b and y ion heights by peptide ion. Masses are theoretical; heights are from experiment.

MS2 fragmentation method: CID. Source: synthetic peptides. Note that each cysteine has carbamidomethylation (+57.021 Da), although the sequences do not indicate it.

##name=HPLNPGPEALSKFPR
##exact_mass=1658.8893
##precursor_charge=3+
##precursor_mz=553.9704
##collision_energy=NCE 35
#m/z,Abundance,assignment
235.119,31,b2
272.172,7,y2
317.687,7,y5^2
374.229,10,y6^2
409.748,26,y7^2
419.240,36,y3
421.711,5,b8^2
457.230,12,b9^2
462.246,10,b4
513.772,5,b10^2
522.795,12,y9^2
599.833,76,y11^2
616.320,10,b6
634.367,38,y5
656.854,31,y12^2
694.870,2,b13^2
713.373,83,b7
747.451,10,y6
761.922,100,y14^2
818.488,7,y7
842.416,5,b8
913.453,7,b9
1026.537,2,b10
1044.584,5,y9
1198.658,5,y11
//

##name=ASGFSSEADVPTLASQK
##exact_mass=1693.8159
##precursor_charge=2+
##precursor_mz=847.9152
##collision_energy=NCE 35
#m/z,Abundance,assignment
362.203,12,y3
363.166,4,b4
433.241,9,y4
450.198,4,b5
537.230,3,b6
546.325,5,y5
579.804,2,y11^2
623.320,2,y12^2
647.372,4,y6
666.273,9,b7
666.836,5,y13^2
737.310,11,b8
740.370,9,y14^2
744.425,100,y7
768.881,15,y15^2
812.397,28,y16^2
951.405,33,b10
958.520,23,y9
1029.557,25,y10
1048.458,3,b11
1149.506,5,b12
1158.600,15,y11
1245.632,15,y12
1262.590,7,b13
1332.664,9,y13
1333.627,12,b14
1420.659,2,b15
1548.718,3,b16
//

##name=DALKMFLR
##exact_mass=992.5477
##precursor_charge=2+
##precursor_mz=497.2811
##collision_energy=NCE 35
#m/z,Abundance,assignment
175.119,5,y1
187.071,9,b2
288.203,4,y2
300.155,7,b3
347.707,20,y5^2
404.249,36,y6^2
410.225,1,b7^2
428.250,3,b4
435.271,28,y3
439.768,67,y7^2
559.291,7,b5
566.312,100,y4
694.407,53,y5
706.359,2,b6
807.491,8,y6
819.443,5,b7
//

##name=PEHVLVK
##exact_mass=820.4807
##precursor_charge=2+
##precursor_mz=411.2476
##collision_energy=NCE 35
#m/z,Abundance,assignment
147.113,19,y1
227.103,31,b2
246.181,15,y2
288.661,2,b5^2
298.200,20,y5^2
338.195,2,b6^2
359.265,15,y3
362.721,3,y6^2
364.162,11,b3
458.334,18,y4
463.230,12,b4
576.314,30,b5
595.393,100,y5
675.382,45,b6
724.435,24,y6
//

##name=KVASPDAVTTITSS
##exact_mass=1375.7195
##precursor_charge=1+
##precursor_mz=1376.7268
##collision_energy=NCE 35
#m/z,Abundance,assignment
598.320,18,b6
609.309,1,y6
669.357,6,b7
768.425,30,b8
869.473,15,b9
970.520,17,b10
991.494,9,y10
1078.526,3,y11
1083.604,100,b11
1149.563,2,y12
1184.652,34,b12
1248.632,1,y13
1271.684,35,b13
//

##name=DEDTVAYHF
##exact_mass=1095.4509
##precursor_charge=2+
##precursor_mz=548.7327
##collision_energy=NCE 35
#m/z,Abundance,assignment
166.086,3,y1
245.077,32,b2
303.145,22,y2
318.661,9,y5^2
360.104,25,b3
369.184,3,y6^2
461.151,51,b4
466.208,46,y3
491.219,16,y8^2
537.246,100,y4
560.220,29,b5
631.257,24,b6
636.314,51,y5
737.362,32,y6
794.320,19,b7
852.389,79,y7
931.379,13,b8
//

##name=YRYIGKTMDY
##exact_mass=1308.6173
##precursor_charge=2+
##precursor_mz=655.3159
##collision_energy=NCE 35
#m/z,Abundance,assignment
297.108,7,y2
320.172,5,b2
428.149,3,y3
441.745,6,b7^2
483.235,6,b3
507.265,12,b8^2
529.196,8,y4
564.779,100,b9^2
573.784,36,y9^2
596.319,21,b4
714.313,8,y6
781.436,41,b6
827.397,2,y7
882.483,7,b7
990.460,4,y8
1013.524,6,b8
//